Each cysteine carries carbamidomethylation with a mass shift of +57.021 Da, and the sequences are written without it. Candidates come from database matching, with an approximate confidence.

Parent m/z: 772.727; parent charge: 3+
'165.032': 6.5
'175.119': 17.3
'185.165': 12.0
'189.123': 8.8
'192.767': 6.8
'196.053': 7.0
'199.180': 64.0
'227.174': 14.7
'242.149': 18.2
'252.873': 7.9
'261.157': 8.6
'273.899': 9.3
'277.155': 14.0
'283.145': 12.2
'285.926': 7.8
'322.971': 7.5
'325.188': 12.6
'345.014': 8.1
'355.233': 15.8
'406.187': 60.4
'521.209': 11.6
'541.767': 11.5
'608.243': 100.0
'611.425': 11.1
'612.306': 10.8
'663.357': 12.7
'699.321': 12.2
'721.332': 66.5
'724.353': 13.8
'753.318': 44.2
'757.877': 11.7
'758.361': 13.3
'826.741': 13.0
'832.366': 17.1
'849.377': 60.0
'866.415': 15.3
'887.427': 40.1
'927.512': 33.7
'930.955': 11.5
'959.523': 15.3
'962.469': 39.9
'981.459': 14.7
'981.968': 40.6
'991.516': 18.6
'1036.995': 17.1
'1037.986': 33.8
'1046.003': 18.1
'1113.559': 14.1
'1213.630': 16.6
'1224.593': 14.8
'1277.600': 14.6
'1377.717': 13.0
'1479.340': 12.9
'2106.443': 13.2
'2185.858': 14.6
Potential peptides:
  LLQTSPYHVDSLLQLSDACR, almost certain, 99%
Mods: only the fixed ones
Protein: Ribosome quality control complex subunit TCF25 (TCF25, Q9BQ70)
Location: 278-297
Order not shown by the fragments: P6-V9, D10-L12
What each peak is:
608.243 → y5
721.332 → y6
199.180 → a2
406.187 → y3
849.377 → y7
887.427 → y15++
962.469 → y8
991.516 → b18++
242.149 → internal-LQ
175.119 → y1
832.366 → y7-NH3
1036.995 → y18-NH3++
355.233 → b3
1224.593 → b11-NH3
981.459 → y17++
227.174 → b2
1277.600 → y11
521.209 → y4
930.955 → y16++
612.306 → b11-H2O++

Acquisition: Organism of origin: Homo sapiens. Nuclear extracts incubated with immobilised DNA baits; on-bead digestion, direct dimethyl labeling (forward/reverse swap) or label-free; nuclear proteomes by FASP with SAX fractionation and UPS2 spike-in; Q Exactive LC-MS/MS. Conditions of this sample: material: peripheral blood mononuclear cell nuclear extract; treatment: none (nuclear proteome); extract: nuclear extract, FASP digest; method: label-free, SAX fractionation; fraction: SAX pH 5. Fragmentation by HCD.